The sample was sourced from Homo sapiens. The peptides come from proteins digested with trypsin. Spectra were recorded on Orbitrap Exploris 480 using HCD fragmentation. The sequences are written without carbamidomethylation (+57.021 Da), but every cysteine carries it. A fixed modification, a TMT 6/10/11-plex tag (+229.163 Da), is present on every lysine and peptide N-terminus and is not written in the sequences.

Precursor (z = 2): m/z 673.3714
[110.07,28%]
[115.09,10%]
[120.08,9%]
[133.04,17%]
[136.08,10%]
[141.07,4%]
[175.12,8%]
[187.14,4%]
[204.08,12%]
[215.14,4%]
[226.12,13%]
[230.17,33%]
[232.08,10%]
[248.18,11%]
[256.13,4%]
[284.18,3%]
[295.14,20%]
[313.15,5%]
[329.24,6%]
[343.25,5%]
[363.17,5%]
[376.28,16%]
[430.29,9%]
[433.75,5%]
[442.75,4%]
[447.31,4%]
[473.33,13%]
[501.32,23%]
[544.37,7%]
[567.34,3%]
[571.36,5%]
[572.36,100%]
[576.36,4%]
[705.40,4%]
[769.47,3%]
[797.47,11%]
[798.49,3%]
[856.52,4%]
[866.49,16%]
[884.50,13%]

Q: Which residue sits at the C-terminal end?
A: L/I (leucine or isoleucine).

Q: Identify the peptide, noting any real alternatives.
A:
* VTAAPQSVCAL, secure, 99%

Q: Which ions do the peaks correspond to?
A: 363.17: y3 +CAL | 329.24: b1 +V | 430.29: b2 +T | 501.32: b3 +A | 572.36: b4 +A | 797.47: b6 +PQ | 884.50: b7 +S | 866.49: b7-H2O | 473.33: a3 | 544.37: a4 | 769.47: a6 | 204.08: int(CA-CO) | 226.12: int(PQ) | 232.08: int(CA) | 295.14: int(PQS-H2O) | 313.15: int(PQS) | 133.04: immonium C(cam) | 230.17: whole tag

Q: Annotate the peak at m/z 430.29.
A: The ion b2 gives the peak at m/z 430.29; it corresponds to the first 2 residues (VT), charge 1+.

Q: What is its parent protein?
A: Alpha-2-macroglobulin (A2M, P01023), residues 587 to 597.

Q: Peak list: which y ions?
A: y3.